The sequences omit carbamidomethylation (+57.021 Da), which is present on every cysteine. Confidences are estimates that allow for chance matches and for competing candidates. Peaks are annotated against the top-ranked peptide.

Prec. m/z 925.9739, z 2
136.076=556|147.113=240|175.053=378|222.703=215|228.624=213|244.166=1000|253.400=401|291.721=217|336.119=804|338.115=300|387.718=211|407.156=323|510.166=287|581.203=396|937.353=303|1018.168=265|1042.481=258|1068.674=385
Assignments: 147.11: y1, 244.17: y2, 1068.67: y10, 175.05: b1, 338.12: b2, 510.17: b4, 581.20: b5, 937.35: b9-18, 336.12: int. YGD, 407.16: int. YGDA, 136.08: Imm-Y
Peptide call: (+43.01)-MYGDAAMTALILEALPK
How sure: 40%

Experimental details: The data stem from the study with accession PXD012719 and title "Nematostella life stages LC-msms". The sample under study is from Nematostella vectensis. Digestion protease: trypsin. Acquisition was done on Q Exactive. The peak lists were processed by MaxQuant, which moves fragments of known charge to their 1+ m/z.